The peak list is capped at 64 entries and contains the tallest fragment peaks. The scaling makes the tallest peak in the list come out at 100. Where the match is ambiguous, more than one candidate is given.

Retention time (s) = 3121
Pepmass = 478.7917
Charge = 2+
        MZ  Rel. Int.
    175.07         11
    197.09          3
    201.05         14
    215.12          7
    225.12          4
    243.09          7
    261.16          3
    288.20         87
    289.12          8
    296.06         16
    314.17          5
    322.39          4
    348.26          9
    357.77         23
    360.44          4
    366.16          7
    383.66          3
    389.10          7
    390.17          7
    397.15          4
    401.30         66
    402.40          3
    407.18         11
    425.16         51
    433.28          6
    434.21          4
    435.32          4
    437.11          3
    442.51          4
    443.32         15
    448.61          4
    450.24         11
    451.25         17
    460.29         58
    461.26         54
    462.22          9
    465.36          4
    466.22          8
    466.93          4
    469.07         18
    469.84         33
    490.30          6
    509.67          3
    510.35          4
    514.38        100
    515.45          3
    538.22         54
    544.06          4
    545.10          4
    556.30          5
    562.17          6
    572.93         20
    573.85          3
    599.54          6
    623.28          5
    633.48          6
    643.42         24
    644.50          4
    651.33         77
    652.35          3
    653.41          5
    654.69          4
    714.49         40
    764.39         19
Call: EIAELILR
Probability: 99%
Calculated mass: 955.5702 Da
Precursor mass error: -1.4 ppm
Explained intensity: 46%
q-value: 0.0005
Order not fixed by the main ion series: E1-I2
Annotation: 175.07 (y1) | 215.12 (a2) | 225.12 (b2-H2O) | 243.09 (b2) | 288.20 (y2) | 296.06 (b3-H2O) | 314.17 (b3) | 357.77 (y6^2) | 401.30 (y3) | 402.40 (y3 isotope) | 443.32 (b4) | 469.84 (precursor-H2O^2) | 514.38 (y4) | 515.45 (y4 isotope) | 556.30 (b5) | 643.42 (y5) | 644.50 (y5 isotope) | 714.49 (y6) | 764.39 (b7-H2O)

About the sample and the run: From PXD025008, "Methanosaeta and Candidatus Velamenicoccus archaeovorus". Differential ultracentrifugation (10 000 S and 100 S), protein extraction, SDS-PAGE with 10 slices per lane, in-gel trypsin digestion, C18 ZipTip cleanup, Easy-nLC II nano-HPLC with LTQ Orbitrap Velos MS/MS. Recorded for this sample: run type: fraction series; organism: Methanosaeta and Candidatus Velamenicoccus archaeovorus (enrichment culture); material: cells; medium: methanogenic medium with limonene as carbon source; fraction: gel slice 10. The peptides come from proteins digested with trypsin. Fragmentation: CID; instrument: LTQ Orbitrap Velos. MS2 resolution: low (0.5 m/z tolerance).